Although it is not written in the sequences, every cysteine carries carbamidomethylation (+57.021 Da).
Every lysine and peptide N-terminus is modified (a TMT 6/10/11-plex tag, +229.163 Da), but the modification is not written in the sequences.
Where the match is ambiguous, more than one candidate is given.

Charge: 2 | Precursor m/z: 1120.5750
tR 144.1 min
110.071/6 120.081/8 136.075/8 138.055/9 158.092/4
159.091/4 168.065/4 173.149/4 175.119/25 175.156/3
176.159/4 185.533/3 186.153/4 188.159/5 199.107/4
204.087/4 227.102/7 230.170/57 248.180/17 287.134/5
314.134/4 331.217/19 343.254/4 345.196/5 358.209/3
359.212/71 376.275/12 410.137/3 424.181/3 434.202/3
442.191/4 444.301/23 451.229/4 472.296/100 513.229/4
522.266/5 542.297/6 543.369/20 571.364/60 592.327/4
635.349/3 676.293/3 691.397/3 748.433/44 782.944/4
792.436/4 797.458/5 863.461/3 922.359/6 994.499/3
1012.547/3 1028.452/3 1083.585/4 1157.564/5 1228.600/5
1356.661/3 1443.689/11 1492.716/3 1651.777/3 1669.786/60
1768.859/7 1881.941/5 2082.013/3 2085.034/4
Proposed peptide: ELVPESQAYMDLLAFER
Certainty: 0.99
PTMs: only the fixed ones | Molecular formula: C98[13C]4H159N22[15N]O31S | Calculated monoisotopic mass: 2239.1398 Da | Error: -1.9 ppm | Bond coverage: 14 of 16 | Order taken from the database: P4-E5, F15-E16
Peak identities: 120.08 immonium F, 136.08 immonium Y, 158.09 y1-NH3, 175.12 y1, 199.11 internal-PE-CO, 227.10 internal-PE, 230.17 tag ion, 287.13 y2-NH3, 314.13 internal-PES, 331.22 a1, 359.21 b1, 410.14 internal-YMD, 434.20 y3-NH3, 442.19 internal-PESQ, 444.30 a2, 451.23 y3, 472.30 b2, 513.23 internal-PESQA, 522.27 y4, 543.37 a3, 571.36 b3, 635.35 y5, 676.29 internal-PESQAY, 748.43 y6, 797.46 b5, 863.46 y7, 994.50 y8, 1012.55 b7, 1083.59 b8, 1157.56 y9, 1228.60 y10, 1356.66 y11, 1443.69 y12, 1492.72 b11, 1651.78 y14-H2O, 1669.79 y14, 1768.86 y15, 1881.94 y16

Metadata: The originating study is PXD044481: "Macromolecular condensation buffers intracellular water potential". Species: Mus musculus. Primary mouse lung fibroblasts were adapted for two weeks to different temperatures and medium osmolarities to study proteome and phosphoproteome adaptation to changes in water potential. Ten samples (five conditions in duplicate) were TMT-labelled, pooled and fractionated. Recorded for this sample: material: primary lung fibroblasts; tmt channels: control, hypoosmotic, hyperosmotic, low temperature, high temperature (duplicates) mixed in one run. Proteins were digested with trypsin. Instrument: Q Exactive; fragmentation: HCD.